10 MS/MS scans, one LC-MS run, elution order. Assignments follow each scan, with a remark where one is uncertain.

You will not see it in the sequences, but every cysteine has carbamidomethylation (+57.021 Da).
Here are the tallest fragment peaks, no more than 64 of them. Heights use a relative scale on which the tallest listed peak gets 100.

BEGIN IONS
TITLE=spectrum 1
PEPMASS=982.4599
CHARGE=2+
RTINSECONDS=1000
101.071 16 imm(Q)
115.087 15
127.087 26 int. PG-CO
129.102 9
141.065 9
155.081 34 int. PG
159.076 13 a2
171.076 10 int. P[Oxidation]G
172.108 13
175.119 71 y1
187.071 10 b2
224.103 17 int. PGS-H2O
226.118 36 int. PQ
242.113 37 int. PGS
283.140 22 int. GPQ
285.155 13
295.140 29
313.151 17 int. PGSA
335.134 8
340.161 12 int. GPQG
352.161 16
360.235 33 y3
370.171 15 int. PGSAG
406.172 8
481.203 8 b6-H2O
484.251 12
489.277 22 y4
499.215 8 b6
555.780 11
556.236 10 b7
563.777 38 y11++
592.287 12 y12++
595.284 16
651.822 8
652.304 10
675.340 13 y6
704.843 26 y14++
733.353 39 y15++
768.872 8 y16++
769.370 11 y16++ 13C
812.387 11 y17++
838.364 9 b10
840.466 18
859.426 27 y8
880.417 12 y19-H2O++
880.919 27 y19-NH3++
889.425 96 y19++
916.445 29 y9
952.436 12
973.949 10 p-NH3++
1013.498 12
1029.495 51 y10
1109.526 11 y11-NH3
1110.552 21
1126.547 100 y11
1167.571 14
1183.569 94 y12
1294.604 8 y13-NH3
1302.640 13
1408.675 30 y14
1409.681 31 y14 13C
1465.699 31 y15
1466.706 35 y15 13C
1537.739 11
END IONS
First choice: GEPGSAGPQGPP[Oxidation]GPSGEEGKR, probability 0.70

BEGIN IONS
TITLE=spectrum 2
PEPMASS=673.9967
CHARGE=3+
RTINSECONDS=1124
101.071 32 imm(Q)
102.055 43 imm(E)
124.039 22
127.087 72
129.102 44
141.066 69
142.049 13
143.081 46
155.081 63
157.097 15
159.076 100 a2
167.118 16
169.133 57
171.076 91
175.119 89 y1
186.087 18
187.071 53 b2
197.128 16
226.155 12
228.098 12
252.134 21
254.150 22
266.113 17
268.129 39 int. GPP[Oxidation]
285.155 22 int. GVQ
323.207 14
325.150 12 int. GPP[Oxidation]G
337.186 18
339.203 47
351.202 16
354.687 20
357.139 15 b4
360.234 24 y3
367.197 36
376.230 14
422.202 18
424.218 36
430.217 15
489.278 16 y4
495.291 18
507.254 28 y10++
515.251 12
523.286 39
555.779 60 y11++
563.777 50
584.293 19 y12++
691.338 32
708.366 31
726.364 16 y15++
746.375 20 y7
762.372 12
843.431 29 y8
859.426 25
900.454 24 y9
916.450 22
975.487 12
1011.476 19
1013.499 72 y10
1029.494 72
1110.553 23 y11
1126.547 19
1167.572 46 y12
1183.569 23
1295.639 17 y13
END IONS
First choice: GEP[Oxidation]GP[Oxidation]VGVQGPP[Oxidation]GPAGEEGKR, probability 0.40; else GEP[Oxidation]GP[Oxidation]VGVQGPPGP[Oxidation]AGEEGKR, probability 0.30

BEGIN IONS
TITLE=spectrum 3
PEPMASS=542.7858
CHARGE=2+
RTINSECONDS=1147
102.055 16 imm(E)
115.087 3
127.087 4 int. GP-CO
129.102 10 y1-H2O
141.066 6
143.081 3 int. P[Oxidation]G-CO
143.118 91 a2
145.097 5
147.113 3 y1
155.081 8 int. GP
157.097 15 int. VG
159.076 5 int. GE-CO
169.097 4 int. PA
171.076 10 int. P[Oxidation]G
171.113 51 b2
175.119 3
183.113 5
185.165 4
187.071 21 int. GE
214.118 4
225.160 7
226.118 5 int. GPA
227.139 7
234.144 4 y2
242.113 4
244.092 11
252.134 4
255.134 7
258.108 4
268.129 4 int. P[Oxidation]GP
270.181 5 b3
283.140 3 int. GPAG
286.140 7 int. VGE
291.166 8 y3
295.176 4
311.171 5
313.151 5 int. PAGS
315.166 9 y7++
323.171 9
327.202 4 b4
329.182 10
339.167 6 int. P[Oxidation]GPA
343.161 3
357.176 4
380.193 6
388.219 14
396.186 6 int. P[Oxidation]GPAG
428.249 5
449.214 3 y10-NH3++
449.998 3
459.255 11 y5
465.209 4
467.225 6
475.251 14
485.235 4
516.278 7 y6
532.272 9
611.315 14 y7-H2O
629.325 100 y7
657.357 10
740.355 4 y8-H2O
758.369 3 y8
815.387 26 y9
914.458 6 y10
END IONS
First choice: GLVGEP[Oxidation]GPAGSK, probability 0.60; else GLVGEPGP[Oxidation]AGSK, probability 0.10

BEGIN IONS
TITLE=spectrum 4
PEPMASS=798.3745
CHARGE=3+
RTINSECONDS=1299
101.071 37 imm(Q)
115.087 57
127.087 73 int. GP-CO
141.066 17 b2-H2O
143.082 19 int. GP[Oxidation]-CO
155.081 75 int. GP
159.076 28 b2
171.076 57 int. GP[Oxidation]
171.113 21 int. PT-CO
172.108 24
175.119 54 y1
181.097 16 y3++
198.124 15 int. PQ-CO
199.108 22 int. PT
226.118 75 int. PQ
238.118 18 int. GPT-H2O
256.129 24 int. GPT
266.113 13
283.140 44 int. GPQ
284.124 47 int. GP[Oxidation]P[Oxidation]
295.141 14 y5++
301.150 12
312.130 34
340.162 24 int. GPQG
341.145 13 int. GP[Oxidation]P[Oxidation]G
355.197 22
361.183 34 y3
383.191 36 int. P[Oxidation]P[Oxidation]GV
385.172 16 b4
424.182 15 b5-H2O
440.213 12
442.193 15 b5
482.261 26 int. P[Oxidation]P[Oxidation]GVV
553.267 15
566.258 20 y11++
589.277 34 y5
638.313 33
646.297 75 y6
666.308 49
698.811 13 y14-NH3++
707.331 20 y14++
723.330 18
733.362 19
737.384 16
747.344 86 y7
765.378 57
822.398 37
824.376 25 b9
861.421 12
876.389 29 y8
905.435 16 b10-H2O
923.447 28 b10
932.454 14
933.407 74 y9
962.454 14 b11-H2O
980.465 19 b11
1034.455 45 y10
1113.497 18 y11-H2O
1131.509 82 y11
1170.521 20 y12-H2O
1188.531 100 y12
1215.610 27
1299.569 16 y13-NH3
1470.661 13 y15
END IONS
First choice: TGP[Oxidation]P[Oxidation]GP[Oxidation]P[Oxidation]GVVGPQGPTGETGPMGER, probability 0.60

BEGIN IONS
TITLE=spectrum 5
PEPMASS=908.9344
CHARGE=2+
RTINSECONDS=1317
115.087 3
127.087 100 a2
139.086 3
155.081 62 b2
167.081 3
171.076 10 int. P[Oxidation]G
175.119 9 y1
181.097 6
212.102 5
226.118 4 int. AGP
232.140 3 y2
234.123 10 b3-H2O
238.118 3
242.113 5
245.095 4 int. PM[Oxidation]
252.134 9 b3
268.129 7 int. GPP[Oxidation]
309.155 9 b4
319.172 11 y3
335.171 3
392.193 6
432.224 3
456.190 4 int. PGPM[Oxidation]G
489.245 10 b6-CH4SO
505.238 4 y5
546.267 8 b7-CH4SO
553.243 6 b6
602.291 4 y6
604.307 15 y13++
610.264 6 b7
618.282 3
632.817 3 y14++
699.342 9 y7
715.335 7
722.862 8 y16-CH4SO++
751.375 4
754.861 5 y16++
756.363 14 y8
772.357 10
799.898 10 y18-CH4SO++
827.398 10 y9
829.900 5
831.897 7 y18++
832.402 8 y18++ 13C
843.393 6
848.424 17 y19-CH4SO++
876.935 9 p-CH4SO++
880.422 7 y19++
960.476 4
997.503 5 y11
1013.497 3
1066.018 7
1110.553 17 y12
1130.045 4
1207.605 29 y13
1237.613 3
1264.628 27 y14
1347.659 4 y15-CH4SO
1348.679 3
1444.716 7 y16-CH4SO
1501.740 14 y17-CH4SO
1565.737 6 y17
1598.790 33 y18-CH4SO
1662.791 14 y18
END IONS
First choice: GPPGPM[Oxidation]GPP[Oxidation]GLAGPPGESGR, probability 0.45; else GPPGP[Oxidation]MGPP[Oxidation]GLAGPPGESGR, probability 0.20

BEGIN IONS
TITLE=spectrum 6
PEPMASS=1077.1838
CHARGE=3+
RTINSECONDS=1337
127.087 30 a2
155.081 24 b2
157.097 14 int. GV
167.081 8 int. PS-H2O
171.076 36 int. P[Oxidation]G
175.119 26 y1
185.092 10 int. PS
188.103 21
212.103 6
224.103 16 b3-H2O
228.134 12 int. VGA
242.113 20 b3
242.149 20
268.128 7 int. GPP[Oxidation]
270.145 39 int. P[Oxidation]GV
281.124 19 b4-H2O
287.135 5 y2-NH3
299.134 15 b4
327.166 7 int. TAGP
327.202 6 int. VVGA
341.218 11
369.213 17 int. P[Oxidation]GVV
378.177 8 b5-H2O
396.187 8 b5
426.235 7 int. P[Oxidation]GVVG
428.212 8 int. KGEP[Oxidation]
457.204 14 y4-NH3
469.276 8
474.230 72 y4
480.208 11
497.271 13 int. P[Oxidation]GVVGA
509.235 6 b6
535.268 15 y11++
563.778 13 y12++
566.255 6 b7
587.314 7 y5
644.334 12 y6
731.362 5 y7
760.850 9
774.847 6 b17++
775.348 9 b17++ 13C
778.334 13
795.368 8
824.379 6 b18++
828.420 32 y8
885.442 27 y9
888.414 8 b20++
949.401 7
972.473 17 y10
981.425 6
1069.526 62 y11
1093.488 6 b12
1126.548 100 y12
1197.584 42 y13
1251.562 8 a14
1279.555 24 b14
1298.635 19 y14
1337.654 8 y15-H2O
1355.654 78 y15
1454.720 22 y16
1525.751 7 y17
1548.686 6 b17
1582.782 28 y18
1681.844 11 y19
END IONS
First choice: GPSGPP[Oxidation]GP[Oxidation]DGNKGEP[Oxidation]GVVGAVGTAGPSGPSGLP[Oxidation]GER, probability 0.65

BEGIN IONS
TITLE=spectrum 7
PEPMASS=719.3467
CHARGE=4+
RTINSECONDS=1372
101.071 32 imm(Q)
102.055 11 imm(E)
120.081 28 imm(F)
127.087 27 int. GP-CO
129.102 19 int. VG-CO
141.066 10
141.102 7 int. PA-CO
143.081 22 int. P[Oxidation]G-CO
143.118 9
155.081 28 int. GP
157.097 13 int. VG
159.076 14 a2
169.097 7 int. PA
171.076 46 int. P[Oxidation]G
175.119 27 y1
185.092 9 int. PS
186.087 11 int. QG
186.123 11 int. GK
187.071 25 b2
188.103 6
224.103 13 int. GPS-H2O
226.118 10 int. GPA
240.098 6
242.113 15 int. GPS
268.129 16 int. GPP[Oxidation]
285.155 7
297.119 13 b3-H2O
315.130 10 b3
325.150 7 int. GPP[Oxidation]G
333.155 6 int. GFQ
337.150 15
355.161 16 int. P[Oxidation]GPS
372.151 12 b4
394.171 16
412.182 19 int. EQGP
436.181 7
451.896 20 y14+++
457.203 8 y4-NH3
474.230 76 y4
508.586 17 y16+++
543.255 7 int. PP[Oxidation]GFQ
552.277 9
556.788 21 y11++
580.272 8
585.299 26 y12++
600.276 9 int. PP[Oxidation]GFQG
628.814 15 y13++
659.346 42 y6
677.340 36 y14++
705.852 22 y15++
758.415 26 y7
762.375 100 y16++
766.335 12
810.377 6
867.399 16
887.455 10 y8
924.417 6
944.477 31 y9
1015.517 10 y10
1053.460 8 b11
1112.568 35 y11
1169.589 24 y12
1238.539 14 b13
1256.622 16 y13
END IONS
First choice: GEQGPP[Oxidation]GPP[Oxidation]GFQGLP[Oxidation]GPSGPAGEVGKP[Oxidation]GER, probability 0.60

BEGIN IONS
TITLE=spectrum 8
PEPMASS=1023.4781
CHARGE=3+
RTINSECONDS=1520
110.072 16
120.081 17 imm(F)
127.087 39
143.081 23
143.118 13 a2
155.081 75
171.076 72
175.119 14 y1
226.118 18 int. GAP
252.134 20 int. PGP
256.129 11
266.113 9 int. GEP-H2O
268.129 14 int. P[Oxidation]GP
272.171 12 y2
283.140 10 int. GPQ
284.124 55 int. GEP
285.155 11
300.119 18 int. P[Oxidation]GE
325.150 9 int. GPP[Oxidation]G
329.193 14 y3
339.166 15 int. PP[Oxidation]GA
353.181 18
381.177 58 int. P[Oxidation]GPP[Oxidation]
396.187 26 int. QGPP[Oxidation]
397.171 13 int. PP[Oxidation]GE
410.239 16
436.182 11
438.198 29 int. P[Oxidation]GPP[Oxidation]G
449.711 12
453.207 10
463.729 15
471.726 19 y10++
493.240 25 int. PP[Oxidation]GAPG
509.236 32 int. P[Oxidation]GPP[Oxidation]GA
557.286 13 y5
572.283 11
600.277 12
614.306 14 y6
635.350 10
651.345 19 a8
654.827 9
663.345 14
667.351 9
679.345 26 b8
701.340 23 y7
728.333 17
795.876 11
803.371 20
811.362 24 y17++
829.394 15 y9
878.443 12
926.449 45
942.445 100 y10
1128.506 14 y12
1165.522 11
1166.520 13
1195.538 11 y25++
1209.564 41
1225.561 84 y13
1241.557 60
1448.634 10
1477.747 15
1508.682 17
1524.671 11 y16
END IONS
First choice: GLP[Oxidation]GPP[Oxidation]GAPGPQGFQGPP[Oxidation]GEPGEP[Oxidation]GASGPMGPR, probability 0.10; else GLP[Oxidation]GPP[Oxidation]GAP[Oxidation]GPQGFQGPPGEPGEP[Oxidation]GASGPMGPR, probability 0.10; else GLP[Oxidation]GPP[Oxidation]GAPGPQGFQGPPGEP[Oxidation]GEP[Oxidation]GASGPMGPR, probability 0.10

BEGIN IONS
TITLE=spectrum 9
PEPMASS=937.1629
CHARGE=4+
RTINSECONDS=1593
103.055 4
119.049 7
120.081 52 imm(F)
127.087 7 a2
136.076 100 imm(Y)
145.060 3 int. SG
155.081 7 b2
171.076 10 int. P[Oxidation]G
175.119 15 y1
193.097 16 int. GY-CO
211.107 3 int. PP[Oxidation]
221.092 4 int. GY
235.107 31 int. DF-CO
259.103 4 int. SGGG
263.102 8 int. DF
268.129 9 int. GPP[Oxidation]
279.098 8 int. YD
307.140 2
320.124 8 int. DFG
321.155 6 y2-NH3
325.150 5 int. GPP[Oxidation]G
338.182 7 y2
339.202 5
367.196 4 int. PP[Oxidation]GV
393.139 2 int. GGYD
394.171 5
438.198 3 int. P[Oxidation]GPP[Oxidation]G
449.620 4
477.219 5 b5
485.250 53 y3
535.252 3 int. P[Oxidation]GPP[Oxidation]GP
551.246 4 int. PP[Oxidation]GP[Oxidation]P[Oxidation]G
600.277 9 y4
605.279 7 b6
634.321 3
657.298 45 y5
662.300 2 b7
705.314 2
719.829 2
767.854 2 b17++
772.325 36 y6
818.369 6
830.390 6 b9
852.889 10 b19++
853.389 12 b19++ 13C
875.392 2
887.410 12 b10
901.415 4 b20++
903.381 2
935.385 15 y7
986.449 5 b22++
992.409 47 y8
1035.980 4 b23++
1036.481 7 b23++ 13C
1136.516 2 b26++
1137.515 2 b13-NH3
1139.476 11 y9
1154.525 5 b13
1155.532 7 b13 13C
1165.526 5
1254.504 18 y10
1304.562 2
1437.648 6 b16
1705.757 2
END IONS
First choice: GPQGHQGPAGPP[Oxidation]GP[Oxidation]P[Oxidation]GPP[Oxidation]GPP[Oxidation]GVSGGGYDFGYDGDFYR, probability 0.60

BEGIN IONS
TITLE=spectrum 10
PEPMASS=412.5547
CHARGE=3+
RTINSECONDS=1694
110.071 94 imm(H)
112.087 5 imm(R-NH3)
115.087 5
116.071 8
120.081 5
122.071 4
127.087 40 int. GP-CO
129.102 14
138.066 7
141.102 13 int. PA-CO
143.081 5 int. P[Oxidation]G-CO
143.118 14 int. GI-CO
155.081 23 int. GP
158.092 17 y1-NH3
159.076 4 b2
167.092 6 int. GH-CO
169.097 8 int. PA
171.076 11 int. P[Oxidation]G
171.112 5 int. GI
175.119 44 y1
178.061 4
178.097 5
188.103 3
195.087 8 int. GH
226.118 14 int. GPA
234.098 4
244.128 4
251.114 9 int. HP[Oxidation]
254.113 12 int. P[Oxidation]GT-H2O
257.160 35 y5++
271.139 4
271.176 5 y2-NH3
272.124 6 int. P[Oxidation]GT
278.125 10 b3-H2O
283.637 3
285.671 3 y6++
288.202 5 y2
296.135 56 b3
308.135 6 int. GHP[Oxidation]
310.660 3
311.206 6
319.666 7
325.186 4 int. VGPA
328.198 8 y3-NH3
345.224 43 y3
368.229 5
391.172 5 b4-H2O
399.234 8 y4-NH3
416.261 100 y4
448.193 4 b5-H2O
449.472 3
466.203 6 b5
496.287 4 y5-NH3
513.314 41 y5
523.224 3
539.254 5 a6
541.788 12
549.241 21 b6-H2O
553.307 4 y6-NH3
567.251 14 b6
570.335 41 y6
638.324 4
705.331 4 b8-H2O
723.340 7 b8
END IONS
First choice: TGHP[Oxidation]GTVGPAGIR, probability 0.75

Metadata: Source organism: Homo sapiens. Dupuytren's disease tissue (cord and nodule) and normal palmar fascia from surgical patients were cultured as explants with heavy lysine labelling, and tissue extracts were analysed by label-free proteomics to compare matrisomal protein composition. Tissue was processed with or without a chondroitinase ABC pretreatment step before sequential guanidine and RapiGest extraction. Experimental condition: material: normal palmar fascia explant tissue; clinical group: normal (carpal tunnel surgery control). Digestion was done with trypsin. The data come from Q Exactive.